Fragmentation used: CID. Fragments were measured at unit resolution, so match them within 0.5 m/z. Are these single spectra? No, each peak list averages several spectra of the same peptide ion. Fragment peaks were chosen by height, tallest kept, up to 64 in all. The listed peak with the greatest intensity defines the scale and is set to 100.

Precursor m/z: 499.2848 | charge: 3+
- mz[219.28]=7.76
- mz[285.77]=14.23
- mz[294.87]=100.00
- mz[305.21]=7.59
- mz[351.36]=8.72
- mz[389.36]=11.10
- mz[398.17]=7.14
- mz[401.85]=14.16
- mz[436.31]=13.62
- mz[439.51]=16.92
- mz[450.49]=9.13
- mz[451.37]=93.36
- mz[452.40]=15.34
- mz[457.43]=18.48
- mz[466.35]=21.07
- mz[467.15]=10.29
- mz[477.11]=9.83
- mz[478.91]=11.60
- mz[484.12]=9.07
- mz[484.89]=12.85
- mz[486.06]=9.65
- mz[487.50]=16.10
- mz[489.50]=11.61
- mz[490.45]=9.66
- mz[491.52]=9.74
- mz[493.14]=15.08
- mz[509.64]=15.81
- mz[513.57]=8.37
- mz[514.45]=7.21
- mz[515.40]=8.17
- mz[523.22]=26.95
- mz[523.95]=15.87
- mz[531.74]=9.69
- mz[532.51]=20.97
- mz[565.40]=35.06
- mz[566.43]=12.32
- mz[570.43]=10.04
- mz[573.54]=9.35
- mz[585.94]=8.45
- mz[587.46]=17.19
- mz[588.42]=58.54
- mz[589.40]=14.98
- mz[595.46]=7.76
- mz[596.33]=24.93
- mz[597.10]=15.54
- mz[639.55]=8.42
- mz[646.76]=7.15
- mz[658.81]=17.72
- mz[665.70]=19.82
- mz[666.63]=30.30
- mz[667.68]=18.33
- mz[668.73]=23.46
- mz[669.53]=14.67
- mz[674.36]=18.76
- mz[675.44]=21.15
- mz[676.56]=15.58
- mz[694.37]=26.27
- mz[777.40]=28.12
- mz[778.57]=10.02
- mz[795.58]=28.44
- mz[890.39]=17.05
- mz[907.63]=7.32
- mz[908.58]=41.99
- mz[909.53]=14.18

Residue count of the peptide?
Residues: 7.

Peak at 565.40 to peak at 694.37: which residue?
The gap comes to 128.97. The residue that fits is glutamate (E), residue mass 129.04.

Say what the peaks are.
451.37  y_1
588.42  y_2
294.87  y_2^2
401.85  y_4^2
466.35  y_5^2
436.31  b_1
565.40  b_2
694.37  b_3
398.17  b_4^2
908.58  b_5
570.43  y_2-H2O
777.40  b_4-H2O
452.40  y_1 iso1
566.43  b_2 iso1
589.40  y_2 iso1
778.57  b_4-H2O iso1
909.53  b_5 iso1

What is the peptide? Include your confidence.
[+304.2054]-MEETLHK[+304.2054] - 99%

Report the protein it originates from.
Chaperone protein ClpC1, chloroplastic (CLPC1, Q9FI56), residues 602 to 608.

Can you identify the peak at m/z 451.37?
m/z: 451.37 | Ion: y_1 | Description: the last residue (K), charge 1+

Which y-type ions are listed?
y1, y2, y4 and y5.